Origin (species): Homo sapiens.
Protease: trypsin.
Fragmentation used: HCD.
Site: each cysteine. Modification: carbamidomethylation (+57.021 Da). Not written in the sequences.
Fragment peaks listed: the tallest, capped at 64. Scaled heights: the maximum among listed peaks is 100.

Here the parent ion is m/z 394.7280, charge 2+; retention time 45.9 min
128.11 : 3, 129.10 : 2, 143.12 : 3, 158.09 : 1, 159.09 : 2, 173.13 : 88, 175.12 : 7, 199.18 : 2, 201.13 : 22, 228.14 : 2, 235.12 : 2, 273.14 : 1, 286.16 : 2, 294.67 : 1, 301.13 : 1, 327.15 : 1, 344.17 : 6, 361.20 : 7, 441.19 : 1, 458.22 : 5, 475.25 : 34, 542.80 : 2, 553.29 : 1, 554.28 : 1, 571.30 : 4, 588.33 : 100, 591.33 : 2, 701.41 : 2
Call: SLLNWR 99%
Neutral mass: 787.441 Da; Order not fixed by the main ion series: none
Fragment annotation: 175.12 [y1], 361.20 [y2], 475.25 [y3], 588.33 [y4], 294.67 [y4++], 701.41 [y5], 201.13 [b2], 158.09 [y1-NH3], 344.17 [y2-NH3], 458.22 [y3-NH3], 571.30 [y4-NH3], 286.16 [y4-NH3++], 173.13 [a2], 228.14 [internal-LN], 273.14 [internal-NW-CO], 301.13 [internal-NW], 159.09 [imm. W]